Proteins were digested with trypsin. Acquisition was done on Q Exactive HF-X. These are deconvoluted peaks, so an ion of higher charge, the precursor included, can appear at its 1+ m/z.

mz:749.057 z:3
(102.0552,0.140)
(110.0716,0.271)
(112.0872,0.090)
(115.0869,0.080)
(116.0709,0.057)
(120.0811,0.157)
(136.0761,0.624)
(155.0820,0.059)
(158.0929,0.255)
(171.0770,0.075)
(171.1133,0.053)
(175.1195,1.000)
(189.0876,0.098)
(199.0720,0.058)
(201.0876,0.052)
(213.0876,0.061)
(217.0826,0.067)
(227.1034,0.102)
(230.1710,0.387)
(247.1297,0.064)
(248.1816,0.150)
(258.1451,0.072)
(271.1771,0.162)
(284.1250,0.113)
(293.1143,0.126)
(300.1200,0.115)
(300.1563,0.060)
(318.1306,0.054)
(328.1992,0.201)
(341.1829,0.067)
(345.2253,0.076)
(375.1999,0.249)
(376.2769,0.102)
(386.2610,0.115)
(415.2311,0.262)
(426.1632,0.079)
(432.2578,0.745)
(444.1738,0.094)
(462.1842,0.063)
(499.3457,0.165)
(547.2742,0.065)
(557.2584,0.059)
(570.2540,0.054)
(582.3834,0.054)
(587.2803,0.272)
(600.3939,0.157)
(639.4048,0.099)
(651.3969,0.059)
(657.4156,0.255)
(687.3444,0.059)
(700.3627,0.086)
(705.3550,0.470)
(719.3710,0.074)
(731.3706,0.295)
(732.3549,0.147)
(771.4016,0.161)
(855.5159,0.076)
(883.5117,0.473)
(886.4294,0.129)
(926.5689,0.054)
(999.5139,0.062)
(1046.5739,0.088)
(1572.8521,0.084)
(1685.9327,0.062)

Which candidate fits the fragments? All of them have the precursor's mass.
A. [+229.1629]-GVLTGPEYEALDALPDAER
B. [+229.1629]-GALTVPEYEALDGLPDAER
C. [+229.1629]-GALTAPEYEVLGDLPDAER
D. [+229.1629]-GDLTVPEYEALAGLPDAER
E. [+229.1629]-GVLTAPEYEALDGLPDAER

(A)
Matches (b and y ions) = 13 for A, 4 for B, 4 for C, 4 for D and 7 for E.

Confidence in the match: 99%
Interpreted peaks:
175.1195 y1
136.0761 immonium Y
883.5117 b7
230.1710 cleaved tag
587.2803 y5
657.4156 b5
158.0929 y1-NH3
375.1999 y3
499.3457 b3
771.4016 y7
600.3939 b4
102.0552 immonium E
886.4294 y8
293.1143 internal EY
386.2610 b2
284.1250 internal GPE
227.1034 internal PE
639.4048 b5-H2O
112.0872 immonium R-NH3
1046.5739 b8
700.3627 y6
855.5159 a7
999.5139 y9
213.0876 internal PD
300.1563 internal ALD
155.0820 internal GP
570.2540 y5-NH3
582.3834 b4-H2O
201.0876 internal EA